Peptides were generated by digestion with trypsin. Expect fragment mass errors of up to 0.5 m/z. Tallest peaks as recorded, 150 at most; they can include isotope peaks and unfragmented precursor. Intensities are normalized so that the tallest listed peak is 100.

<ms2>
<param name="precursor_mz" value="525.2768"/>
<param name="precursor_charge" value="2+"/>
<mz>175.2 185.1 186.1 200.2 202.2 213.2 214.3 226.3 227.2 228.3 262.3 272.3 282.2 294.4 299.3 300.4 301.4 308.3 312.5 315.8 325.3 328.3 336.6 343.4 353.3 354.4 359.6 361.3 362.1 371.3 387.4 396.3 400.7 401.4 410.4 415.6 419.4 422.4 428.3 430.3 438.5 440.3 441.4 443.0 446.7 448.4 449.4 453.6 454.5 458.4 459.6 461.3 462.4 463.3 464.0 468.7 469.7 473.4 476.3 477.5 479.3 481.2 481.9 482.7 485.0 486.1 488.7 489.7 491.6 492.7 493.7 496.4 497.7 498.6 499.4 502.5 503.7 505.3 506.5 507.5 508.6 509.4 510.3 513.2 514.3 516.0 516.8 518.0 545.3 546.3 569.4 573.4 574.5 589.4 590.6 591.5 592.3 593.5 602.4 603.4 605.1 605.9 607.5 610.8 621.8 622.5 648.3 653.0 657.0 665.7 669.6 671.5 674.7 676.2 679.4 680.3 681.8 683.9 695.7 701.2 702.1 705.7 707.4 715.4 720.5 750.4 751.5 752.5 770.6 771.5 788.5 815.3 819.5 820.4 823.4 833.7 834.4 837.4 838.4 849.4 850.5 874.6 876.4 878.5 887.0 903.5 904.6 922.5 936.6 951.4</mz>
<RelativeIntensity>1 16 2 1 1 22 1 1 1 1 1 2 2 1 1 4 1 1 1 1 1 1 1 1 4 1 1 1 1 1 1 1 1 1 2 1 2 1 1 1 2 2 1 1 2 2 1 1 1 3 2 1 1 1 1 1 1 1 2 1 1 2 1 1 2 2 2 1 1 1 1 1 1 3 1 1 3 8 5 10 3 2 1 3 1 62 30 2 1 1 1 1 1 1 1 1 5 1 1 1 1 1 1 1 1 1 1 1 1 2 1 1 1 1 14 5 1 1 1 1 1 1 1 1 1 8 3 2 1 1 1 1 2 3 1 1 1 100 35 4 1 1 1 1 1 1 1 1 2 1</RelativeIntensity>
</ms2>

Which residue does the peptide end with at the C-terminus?
K = lysine.

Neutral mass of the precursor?
1048.539 Da = 2 × (m/z − 1.00728).

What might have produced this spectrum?
  LVSASSGSVDK (confidence 0.99)

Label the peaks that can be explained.
- a2, 185.1
- b2, 213.2
- b3, 300.4
- b4-H2O, 353.3
- b4-H2O isotope, 354.4
- y9-H2O++, 410.4
- y4, 448.4
- y4 isotope, 449.4
- b5, 458.4
- y5, 505.3
- p-H2O++, 516.0
- y6, 592.3
- y6 isotope, 593.5
- y7, 679.4
- y7 isotope, 680.3
- y8, 750.4
- y8 isotope, 751.5
- y9-NH3, 820.4
- y9, 837.4
- y9 isotope, 838.4